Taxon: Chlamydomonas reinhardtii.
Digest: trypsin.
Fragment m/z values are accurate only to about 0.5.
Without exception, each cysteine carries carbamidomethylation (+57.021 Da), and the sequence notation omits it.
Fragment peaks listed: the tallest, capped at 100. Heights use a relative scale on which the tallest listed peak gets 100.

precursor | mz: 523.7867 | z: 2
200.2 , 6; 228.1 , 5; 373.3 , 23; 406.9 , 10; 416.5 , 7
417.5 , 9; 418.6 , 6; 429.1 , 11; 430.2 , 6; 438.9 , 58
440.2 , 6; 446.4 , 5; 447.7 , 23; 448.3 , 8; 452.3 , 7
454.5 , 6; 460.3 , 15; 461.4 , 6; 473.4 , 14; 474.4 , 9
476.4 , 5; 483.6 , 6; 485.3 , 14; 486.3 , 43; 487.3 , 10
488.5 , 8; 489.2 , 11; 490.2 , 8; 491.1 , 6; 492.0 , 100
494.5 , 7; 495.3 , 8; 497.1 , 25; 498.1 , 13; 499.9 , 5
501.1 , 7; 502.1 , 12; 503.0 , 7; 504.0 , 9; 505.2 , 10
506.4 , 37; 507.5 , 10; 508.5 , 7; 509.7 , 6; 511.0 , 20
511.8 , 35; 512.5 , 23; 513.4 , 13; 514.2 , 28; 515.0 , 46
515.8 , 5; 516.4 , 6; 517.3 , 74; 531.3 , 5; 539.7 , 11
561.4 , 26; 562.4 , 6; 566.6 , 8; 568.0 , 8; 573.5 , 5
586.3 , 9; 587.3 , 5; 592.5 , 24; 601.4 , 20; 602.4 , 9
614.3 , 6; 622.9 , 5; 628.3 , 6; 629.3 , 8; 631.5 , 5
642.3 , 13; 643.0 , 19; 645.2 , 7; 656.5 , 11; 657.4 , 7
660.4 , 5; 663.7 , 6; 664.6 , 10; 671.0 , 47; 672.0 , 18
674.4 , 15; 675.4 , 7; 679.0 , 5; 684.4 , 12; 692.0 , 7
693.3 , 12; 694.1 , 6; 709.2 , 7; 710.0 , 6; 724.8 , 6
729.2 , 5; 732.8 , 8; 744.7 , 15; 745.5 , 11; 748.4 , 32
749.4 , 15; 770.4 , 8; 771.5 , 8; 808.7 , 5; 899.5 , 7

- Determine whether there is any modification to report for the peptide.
  Yes. To be listed: oxidation on M4.

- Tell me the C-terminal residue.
  Residue: arginine (R).

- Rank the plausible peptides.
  {"GLKM[Oxidation]DLPTR": "99%"}

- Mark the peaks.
  y3 (373.3), y7(2+) (438.9), b4 (446.4), y4 (486.3), y4 13C (487.3), y8(2+) (495.3), precursor-H2O(2+) (515.0), b5 (561.4), b5 13C (562.4), y5 (601.4), y5 13C (602.4), b6-H2O (656.5), b6 (674.4), b6 13C (675.4), y6 (748.4), y6 13C (749.4), b7 (771.5)

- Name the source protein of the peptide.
  Elongation factor Tu, chloroplastic (CHLRE_02g098450v5, A8I232), residues 453 to 461.

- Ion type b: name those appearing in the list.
  b4, b5, b6 and b7.

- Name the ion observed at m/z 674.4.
  That peak, m/z 674.4, is b6: the first 6 residues (GLKMDL), charge 1+.